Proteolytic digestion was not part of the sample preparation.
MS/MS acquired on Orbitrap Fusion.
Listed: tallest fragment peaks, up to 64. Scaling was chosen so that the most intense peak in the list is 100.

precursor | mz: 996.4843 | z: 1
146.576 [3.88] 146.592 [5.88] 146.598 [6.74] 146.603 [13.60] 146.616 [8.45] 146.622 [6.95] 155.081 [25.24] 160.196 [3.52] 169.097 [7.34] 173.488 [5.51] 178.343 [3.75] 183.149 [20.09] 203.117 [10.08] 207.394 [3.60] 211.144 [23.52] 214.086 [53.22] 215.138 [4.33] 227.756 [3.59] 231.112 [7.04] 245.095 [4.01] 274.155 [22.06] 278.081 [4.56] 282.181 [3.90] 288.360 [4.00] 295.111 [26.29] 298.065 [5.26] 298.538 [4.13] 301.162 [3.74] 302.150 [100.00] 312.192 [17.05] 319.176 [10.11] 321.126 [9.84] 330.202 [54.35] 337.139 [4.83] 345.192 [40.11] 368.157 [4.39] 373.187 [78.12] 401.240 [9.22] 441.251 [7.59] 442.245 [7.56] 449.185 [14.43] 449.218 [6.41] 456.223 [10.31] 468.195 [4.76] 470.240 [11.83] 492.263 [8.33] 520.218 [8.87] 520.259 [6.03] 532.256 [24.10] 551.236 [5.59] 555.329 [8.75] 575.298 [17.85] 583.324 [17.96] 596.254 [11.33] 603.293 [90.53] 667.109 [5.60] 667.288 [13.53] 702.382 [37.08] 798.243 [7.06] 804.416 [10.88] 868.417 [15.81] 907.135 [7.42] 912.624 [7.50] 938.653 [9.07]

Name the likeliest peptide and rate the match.
#1 FM[+15.9949]PGFAPLT [99%]

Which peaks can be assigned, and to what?
b6-CH4SO (603.293); y3 (330.202); y7 (702.382); b2 (295.111); b5-CH4SO (532.256); y3-H2O (312.192); b4 (449.185); b6 (667.288); b5 (596.254); y4 (401.240); b2-CH4SO (231.112); y2-H2O (215.138)

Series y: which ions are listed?
y3, y4 and y7.

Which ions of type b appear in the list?
b2, b4, b5 and b6.

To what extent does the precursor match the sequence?
Taking 996.4859 as the calculated m/z, the error equals -1.6 ppm.